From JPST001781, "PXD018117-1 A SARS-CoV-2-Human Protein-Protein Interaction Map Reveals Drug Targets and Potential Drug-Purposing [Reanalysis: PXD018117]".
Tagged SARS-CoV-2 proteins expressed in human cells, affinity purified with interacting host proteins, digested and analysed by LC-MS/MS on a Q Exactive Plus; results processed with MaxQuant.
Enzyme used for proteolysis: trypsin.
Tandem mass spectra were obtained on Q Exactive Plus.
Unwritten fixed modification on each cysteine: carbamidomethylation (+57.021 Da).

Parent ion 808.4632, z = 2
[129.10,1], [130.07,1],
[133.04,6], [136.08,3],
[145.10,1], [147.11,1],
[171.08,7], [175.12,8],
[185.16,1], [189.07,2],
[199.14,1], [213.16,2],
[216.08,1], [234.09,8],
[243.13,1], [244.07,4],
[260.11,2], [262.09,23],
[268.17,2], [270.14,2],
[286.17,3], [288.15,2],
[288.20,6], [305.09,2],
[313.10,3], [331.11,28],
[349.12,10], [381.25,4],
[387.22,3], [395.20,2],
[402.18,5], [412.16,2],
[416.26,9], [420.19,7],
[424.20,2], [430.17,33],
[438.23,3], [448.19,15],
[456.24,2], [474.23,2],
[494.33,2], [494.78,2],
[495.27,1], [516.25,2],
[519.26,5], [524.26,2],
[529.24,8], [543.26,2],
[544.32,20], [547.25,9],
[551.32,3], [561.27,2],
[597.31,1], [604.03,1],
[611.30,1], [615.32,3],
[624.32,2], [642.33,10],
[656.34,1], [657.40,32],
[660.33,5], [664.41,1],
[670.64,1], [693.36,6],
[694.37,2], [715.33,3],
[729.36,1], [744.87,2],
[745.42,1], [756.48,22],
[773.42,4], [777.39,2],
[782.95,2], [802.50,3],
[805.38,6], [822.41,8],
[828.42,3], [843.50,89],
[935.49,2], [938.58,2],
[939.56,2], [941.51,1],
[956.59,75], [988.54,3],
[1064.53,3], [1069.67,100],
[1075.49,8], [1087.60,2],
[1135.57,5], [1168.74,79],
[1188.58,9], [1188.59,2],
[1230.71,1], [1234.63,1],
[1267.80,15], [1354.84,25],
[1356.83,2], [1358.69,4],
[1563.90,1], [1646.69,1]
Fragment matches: 133.04 (a(1)) | 175.12 (y(1)) | 185.16 (VL-CO internal) | 199.14 (VV internal) | 213.16 (VL internal) | 234.09 (a(2)) | 244.07 (b(2)-H2O) | 262.09 (b(2)) | 268.17 (SVV-H2O internal) | 270.14 (TSV-H2O internal) | 286.17 (SVV internal) | 288.15 (TSV internal) | 288.20 (y(2)) | 331.11 (b(3)-H2O) | 349.12 (b(3)) | 387.22 (TSVV internal) | 416.26 (y(3)) | 420.19 (a(4)) | 430.17 (b(4)-H2O) | 448.19 (b(4)) | 519.26 (a(5)) | 529.24 (b(5)-H2O) | 544.32 (y(4)) | 547.25 (b(5)) | 642.33 (b(6)-H2O) | 657.40 (y(5)) | 745.42 (a(7)) | 756.48 (y(6)) | 773.42 (b(7)) | 843.50 (y(7)) | 938.58 (y(8)-H2O) | 939.56 (y(8)-NH3) | 941.51 (b(9)-H2O) | 956.59 (y(8)) | 1069.67 (y(9)) | 1168.74 (y(10)) | 1267.80 (y(11)) | 1354.84 (y(12))
Best candidate: CTSVVLLSVLQQLR, probability 0.99
PTMs: only the fixed ones
Elemental formula: C70H126N20O21S
Calculated mass: 1614.9127 Da
Mass error: -0.5 ppm
Intensity explained: 80%
Cleavages seen: 12 of 13
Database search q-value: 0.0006
Observed mass: 1614.912 Da
Residues the ladder does not order: C1-T2